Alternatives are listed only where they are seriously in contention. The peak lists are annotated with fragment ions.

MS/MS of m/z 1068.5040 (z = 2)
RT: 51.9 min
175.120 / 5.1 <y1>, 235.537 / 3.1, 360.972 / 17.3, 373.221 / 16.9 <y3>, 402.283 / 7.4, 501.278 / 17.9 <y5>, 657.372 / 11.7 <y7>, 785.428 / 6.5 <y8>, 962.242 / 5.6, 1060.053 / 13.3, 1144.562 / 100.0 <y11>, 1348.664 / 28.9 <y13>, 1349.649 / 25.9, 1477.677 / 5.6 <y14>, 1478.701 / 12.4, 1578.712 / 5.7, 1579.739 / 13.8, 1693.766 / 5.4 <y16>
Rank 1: ITGGNDTEGFPMMQGVGAPTR
P(correct): 0.99
Other possibilities: none close
Calculated monoisotopic mass: 2134.9776 Da
Precursor mass error: +7.4 ppm
Explained intensity: 65%
Backbone bonds with an ion: 9 of 20
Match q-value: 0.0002
Precursor neutral mass: 2134.993 Da

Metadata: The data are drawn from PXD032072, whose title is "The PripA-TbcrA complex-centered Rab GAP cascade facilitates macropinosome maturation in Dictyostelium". The specimen is from Dictyostelium discoideum. Protein digestion was performed with trypsin. MS/MS on Q Exactive, fragmentation by HCD.